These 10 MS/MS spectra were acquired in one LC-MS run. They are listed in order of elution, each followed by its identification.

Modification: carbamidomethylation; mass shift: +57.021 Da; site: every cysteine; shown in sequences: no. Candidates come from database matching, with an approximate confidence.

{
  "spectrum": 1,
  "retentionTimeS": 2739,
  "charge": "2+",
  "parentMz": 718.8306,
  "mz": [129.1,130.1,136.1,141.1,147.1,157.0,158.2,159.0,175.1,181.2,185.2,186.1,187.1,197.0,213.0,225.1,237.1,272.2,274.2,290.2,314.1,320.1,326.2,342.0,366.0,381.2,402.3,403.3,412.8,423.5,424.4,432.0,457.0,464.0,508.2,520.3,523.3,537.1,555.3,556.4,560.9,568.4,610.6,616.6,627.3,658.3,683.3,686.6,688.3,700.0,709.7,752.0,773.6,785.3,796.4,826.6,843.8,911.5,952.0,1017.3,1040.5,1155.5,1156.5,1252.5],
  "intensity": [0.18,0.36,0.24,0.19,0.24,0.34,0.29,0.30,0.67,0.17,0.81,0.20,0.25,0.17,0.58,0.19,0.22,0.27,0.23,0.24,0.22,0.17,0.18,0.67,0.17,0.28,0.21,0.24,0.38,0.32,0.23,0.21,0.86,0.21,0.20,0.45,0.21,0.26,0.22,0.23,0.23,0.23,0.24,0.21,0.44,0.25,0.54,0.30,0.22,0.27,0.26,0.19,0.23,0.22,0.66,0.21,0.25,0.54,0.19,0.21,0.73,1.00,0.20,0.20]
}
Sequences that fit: {"LAPDEDLYTEDR": "confident, 99%"}
Modifications: none | Chemical formula: C61H93N15O25 | Protein match: Uncharacterized protein (MSMEI_0076, I7FCE3)
Ion assignments: {"136.1": "imm(Y)", "175.1": "y1+", "185.2": "b2+", "272.2": "y2-H2O+", "290.2": "y2+", "508.2": "b5-H2O+", "520.3": "y4+", "683.3": "y5+", "796.4": "y6+", "911.5": "y7+", "1040.5": "y8+", "1155.5": "y9+", "1156.5": "y9+ isotope", "1252.5": "y10+"}

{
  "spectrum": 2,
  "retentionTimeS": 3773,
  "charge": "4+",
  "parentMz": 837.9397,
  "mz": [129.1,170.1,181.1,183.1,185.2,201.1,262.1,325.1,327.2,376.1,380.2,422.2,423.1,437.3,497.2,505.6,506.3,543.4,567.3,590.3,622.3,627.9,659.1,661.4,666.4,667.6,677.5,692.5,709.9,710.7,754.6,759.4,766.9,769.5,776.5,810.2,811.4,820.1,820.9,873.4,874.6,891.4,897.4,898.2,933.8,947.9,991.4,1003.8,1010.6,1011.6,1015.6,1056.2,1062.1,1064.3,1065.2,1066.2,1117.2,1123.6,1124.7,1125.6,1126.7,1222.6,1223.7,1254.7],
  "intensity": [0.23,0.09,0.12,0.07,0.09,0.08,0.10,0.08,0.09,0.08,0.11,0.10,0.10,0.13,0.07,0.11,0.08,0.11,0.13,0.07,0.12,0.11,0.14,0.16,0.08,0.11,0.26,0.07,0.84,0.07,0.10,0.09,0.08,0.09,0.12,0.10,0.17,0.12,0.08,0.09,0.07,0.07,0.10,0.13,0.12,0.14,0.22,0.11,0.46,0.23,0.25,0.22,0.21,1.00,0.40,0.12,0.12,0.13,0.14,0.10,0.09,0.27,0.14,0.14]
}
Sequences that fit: {"KQGPGVVTAGDIVPPAGVTVHNPDMHIATLNDK": "probable, 90%"}
Modifications: none | Chemical formula: C146H238N42O46S | Protein match: DNA-directed RNA polymerase subunit alpha (rpoA, A0QSL8)
Ion assignments: {"129.1": "y1-H2O+ or b2++", "262.1": "y2+", "376.1": "y3+", "567.3": "b6+", "590.3": "y5+", "627.9": "y11++", "661.4": "y6+", "666.4": "b7+", "677.5": "y19+++", "709.9": "y20+++", "991.4": "b21++", "1010.6": "b11+", "1011.6": "b11+ isotope", "1015.6": "y19++", "1064.3": "y20++", "1123.6": "b12+", "1222.6": "b13+", "1223.7": "b13+ isotope", "1254.7": "y11+"}

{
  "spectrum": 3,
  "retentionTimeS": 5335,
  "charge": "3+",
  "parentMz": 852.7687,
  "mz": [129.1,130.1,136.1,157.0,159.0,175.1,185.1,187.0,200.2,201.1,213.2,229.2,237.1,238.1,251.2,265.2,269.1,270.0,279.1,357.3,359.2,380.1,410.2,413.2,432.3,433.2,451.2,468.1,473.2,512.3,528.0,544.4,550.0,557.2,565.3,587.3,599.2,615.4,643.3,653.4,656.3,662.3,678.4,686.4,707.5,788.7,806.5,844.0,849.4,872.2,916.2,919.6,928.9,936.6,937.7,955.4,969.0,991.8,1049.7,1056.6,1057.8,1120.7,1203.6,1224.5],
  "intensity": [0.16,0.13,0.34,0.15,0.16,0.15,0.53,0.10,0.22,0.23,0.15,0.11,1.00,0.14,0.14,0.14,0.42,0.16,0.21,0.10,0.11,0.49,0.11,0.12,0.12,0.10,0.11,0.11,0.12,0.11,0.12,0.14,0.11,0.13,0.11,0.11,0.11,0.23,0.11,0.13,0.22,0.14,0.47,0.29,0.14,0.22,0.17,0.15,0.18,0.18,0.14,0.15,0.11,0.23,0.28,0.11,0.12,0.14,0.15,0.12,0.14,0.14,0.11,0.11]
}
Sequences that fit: {"TYDATMSLENLNFHLKPGAALHI": "probable, 90%"}
Modifications: none | Chemical formula: C115H178N30O34S | Protein match: SnoaL-like domain-containing protein (MSMEG_0636, A0QQ58)
Ion assignments: {"136.1": "imm(Y)", "237.1": "a2+", "251.2": "y2-H2O+", "265.2": "b2+", "269.1": "y2+", "380.1": "b3+", "451.2": "b4+", "678.4": "y7+", "806.5": "y8+", "919.6": "y9+", "937.7": "y17++", "1056.6": "y10+"}

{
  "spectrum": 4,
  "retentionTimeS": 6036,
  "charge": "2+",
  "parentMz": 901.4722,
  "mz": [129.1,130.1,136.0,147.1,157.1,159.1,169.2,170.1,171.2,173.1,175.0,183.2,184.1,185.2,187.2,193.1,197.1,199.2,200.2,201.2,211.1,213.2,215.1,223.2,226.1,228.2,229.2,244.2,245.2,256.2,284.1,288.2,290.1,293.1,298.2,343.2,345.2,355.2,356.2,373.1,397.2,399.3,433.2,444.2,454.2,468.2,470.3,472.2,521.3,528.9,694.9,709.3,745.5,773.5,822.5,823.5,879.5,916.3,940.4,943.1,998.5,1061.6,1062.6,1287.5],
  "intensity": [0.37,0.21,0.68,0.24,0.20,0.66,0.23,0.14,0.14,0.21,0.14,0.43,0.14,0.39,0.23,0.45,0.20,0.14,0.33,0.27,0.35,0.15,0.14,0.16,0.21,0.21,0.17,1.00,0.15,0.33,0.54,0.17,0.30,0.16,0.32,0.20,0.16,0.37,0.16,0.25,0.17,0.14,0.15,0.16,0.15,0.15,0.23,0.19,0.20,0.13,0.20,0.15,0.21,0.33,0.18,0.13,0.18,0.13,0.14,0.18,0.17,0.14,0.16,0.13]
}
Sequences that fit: {"LPWADGTVVYELDVPK": "probable, 90%"}
Modifications: none | Chemical formula: C85H128N18O25 | Protein match: Putative S-adenosyl-L-methionine-dependent methyltransferase MSMEG_0614/MSMEI_0598 (MSMEG_0614, A0QQ37)
Ion assignments: {"129.1": "y1-H2O+", "136.0": "imm(Y)", "147.1": "y1+", "159.1": "imm(W)", "183.2": "a2+", "193.1": "b2-H2O+", "211.1": "b2+", "226.1": "y2-H2O+", "244.2": "y2+", "343.2": "y3+", "397.2": "b3+", "468.2": "b4+", "822.5": "b8-H2O+", "1061.6": "y9+"}

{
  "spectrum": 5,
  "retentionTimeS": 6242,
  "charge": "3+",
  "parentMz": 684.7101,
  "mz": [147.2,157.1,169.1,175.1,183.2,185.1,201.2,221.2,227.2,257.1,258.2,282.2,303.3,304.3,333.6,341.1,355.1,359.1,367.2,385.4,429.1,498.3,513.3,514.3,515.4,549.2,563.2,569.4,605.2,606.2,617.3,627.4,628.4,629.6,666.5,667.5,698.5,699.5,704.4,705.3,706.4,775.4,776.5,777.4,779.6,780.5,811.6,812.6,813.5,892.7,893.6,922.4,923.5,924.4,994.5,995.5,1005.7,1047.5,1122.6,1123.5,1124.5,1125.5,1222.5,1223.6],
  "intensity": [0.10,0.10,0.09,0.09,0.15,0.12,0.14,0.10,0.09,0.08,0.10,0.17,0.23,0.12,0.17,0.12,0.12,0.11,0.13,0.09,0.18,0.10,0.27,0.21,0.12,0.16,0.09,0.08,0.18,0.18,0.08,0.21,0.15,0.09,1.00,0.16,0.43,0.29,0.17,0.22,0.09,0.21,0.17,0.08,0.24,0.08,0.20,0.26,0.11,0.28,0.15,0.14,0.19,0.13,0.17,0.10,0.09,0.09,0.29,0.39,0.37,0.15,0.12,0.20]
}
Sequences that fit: {"SEM(ox)NAIGAQEILLPALLPR": "confident, 99%"}
Modifications: oxidation on M3 | Chemical formula: C90H154N24O28S | Protein match: Proline--tRNA ligase (proS, A0QVM0)
Ion assignments: {"157.1": "y1-H2O+", "175.1": "y1+", "367.2": "y3-H2O+", "385.4": "y3+", "498.3": "y4+", "549.2": "b5+", "569.4": "y5+", "666.5": "y6+", "779.6": "y7+", "780.5": "y7+ isotope", "892.7": "y8+", "893.6": "y8+ isotope", "1005.7": "y9+", "1047.5": "b10+"}

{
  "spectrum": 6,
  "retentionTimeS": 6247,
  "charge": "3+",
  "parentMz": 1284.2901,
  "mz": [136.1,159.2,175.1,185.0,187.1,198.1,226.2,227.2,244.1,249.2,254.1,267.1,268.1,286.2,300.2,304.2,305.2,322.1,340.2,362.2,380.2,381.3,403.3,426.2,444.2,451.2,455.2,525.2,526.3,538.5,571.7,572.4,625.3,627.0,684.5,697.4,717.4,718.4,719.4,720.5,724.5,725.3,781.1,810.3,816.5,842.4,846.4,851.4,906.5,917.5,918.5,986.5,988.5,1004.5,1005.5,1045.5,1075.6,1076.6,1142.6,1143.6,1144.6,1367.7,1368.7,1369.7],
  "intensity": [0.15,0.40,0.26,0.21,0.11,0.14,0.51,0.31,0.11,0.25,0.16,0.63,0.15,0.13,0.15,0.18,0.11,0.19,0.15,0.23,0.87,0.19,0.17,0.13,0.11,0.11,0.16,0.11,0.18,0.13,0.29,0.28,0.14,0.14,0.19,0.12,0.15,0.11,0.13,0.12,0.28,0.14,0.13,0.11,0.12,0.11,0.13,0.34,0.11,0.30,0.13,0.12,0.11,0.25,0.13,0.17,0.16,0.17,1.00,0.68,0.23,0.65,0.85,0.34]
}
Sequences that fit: {"EHIPEIDAVAADGELGTLWYTTTPQPGAAEQWVER": "confident, 99%"}
Modifications: none | Chemical formula: C172H256N44O57
Ion assignments: {"136.1": "imm(Y)", "159.2": "imm(W)", "175.1": "y1+", "249.2": "b2-H2O+", "267.1": "b2+", "286.2": "y2-H2O+", "304.2": "y2+", "362.2": "b3-H2O+", "380.2": "b3+", "381.3": "b3+ isotope", "403.3": "y3+", "538.5": "b10++", "684.5": "y12++", "717.4": "y5+", "719.4": "b6+", "724.5": "b14++", "781.1": "b15++", "816.5": "b7-H2O+", "846.4": "y6+", "917.5": "y7+", "918.5": "y7+ isotope", "986.5": "b9-H2O+", "988.5": "y8+", "1004.5": "b9+", "1005.5": "b9+ isotope", "1045.5": "y9+", "1075.6": "b10+", "1142.6": "y10+", "1143.6": "y10+ isotope", "1367.7": "y12+"}

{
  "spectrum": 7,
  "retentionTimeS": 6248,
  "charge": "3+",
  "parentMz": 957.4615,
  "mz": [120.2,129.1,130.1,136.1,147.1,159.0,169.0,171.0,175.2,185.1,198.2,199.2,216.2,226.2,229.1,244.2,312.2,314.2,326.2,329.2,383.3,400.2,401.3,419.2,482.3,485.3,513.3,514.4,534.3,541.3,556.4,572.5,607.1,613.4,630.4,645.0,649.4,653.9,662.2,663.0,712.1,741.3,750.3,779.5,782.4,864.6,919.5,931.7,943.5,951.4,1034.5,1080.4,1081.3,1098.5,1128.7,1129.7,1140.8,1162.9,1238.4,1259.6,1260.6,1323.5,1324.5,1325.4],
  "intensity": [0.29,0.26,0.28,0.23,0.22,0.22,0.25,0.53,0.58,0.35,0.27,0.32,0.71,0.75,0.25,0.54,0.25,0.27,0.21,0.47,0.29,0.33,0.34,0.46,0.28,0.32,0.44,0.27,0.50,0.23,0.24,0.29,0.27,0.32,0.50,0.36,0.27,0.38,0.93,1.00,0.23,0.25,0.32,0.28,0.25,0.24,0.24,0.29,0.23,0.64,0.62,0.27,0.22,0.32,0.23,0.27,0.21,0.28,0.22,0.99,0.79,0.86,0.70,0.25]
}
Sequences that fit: {"SQLALTWGTETFIVPQM(ox)SNTDDMIR": "confident, 99%"}
Modifications: oxidation on M17 | Chemical formula: C124H196N32O42S2 | Protein match: Pyruvate kinase (pyk, I7GAS3)
Ion assignments: {"120.2": "imm(F)", "159.0": "imm(W)", "175.2": "y1+", "216.2": "b2+", "312.2": "b3-NH3+", "329.2": "b3+", "383.3": "b4-NH3+", "400.2": "b4+", "401.3": "y3-H2O+", "419.2": "y3+", "513.3": "b5+", "534.3": "y4+", "649.4": "y5+", "712.1": "y12++", "750.3": "y6+", "782.4": "b7-H2O+", "951.4": "y8+", "1080.4": "y9-H2O+", "1081.3": "y9-H2O+ isotope", "1098.5": "y9+", "1323.5": "y11+", "1324.5": "y11+ isotope"}

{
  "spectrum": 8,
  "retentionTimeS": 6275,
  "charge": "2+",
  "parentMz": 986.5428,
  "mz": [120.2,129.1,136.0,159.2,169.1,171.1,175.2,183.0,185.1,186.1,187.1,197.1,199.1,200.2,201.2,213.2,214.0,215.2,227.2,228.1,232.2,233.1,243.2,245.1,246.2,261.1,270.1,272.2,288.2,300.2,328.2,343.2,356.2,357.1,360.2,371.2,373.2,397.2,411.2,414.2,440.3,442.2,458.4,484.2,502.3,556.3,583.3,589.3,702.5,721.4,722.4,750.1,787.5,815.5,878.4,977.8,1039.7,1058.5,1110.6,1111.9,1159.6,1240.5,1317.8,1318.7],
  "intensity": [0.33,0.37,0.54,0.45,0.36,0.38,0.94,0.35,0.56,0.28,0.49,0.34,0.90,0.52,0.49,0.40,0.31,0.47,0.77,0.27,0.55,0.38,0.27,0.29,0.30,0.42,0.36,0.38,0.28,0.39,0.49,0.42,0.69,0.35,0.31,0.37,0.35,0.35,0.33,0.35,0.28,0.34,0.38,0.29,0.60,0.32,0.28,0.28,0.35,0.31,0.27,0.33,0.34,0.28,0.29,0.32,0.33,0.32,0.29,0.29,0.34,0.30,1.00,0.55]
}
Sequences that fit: {"ILEIGEGTTEVQLMLIGR": "confident, 99%"}
Modifications: none | Chemical formula: C86H150N22O28S | Protein match: Acyl-CoA dehydrogenase FadE19 (MSMEI_4598, I7GDZ5)
Ion assignments: {"175.2": "y1+", "199.1": "a2+", "227.2": "b2+", "232.2": "y2+", "328.2": "a3+", "356.2": "b3+", "440.3": "y4-H2O+", "458.4": "y4+", "589.3": "y5+", "702.5": "y6+", "977.8": "parent-H2O++", "1058.5": "y9+", "1159.6": "y10+", "1317.8": "y12+", "1318.7": "y12+ isotope"}

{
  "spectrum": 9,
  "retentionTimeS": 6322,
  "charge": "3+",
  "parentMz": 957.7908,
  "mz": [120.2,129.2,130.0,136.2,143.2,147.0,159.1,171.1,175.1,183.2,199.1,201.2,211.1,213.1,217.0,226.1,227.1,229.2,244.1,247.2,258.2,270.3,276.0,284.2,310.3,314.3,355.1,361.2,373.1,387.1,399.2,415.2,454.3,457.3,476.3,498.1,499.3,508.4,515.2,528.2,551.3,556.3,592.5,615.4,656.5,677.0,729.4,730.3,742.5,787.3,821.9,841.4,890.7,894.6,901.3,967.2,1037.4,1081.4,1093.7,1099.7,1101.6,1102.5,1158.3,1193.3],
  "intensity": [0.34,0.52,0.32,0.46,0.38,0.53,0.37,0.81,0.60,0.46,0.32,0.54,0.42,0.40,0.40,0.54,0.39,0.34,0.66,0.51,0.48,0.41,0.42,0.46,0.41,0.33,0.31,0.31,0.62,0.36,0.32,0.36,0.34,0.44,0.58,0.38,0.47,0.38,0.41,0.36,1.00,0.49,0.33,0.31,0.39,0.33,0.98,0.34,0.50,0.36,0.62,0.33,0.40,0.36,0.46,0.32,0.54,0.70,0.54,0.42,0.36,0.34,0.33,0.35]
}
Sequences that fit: {"FCDSYNLPLVFVVDTPGAM(ox)PGVAEEK": "probable, 90%"}
Modifications: oxidation on M19 | Chemical formula: C129H195N29O41S2 | Protein match: Propionyl-CoA carboxylase beta chain (MSMEG_6391, A0R616)
Ion assignments: {"120.2": "imm(F)", "136.2": "imm(Y)", "147.0": "y1+", "276.0": "y2+", "476.3": "y4+", "729.4": "y7+", "730.3": "y7+ isotope", "787.3": "b6+", "1101.6": "y11+"}

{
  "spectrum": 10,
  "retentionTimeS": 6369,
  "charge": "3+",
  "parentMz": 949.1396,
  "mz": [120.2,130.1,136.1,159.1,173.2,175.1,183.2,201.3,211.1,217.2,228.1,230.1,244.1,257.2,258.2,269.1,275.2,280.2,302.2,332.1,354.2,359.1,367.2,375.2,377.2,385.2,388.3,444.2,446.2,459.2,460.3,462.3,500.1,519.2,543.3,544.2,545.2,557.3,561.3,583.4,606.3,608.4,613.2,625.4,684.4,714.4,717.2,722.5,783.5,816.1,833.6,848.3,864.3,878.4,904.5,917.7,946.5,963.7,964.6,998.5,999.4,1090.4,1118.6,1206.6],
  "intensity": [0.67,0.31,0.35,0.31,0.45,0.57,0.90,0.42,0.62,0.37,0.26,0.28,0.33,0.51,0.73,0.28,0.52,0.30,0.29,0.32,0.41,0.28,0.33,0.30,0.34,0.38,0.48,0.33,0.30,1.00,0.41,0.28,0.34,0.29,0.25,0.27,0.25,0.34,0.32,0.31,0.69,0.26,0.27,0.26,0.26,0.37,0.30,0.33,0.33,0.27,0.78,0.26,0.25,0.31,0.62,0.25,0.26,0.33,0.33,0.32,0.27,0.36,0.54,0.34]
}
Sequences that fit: {"VTPIYANASFVFNDTDDAANLFALQK": "probable, 90%"}
Modifications: none | Chemical formula: C130H193N31O41 | Protein match: O-acetylhomoserine/O-acetylserine sulfhydrylase (MSMEI_0232, I7FCS7)
Ion assignments: {"120.2": "imm(F)", "136.1": "imm(Y)", "173.2": "a2+", "230.1": "y4++", "257.2": "y2-H2O+", "275.2": "y2+", "388.3": "y3+", "459.2": "y4+", "460.3": "y4+ isotope", "606.3": "y5+", "833.6": "y7+", "878.4": "b16++", "904.5": "y8+"}

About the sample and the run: Sample source (organism): Mycolicibacterium smegmatis. Sample conditions: material: whole cells; medium: Middlebrook 7H9; time: mid-exponential phase (OD600 0.8); genotype: nagA deletion mutant. Digestion protease: trypsin. For these measurements the instrument was Orbitrap Fusion. Low-resolution MS/MS; allow 0.5 m/z on fragment masses.